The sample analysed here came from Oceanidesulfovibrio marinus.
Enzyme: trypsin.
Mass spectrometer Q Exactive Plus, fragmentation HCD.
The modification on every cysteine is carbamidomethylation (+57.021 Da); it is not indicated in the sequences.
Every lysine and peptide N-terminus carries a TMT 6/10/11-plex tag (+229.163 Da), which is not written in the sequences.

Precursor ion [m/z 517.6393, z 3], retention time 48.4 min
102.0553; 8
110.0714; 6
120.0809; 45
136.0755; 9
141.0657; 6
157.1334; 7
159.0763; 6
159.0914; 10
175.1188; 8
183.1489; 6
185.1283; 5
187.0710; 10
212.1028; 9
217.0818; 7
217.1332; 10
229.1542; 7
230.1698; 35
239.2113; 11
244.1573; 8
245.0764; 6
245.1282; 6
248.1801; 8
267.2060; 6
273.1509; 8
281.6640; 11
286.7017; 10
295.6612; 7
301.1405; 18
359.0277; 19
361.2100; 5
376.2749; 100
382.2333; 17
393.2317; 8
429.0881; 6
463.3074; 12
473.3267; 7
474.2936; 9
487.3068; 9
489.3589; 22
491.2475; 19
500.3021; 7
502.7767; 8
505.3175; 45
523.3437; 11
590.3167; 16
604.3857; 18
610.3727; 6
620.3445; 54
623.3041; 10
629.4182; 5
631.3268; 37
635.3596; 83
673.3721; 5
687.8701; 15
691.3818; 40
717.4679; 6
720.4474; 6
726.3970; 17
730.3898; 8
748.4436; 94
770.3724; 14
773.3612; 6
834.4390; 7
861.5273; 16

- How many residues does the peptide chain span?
  A total of 9 residues.

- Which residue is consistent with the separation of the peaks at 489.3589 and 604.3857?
  The spacing of 115.0268 matches aspartate (D), whose residue mass is 115.0269.

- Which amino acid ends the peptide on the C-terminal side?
  Lysine, written K.

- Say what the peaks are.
  376.27 [y1]; 120.08 [immonium F]; 230.17 [whole tag]; 489.36 [y2]; 491.25 [b2]; 604.39 [y3]; 590.32 [b3]; 834.44 [b5]; 717.47 [y4]

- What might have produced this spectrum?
  M[Oxidation]NVPFLDIK
Assignment confidence: very strong, 99%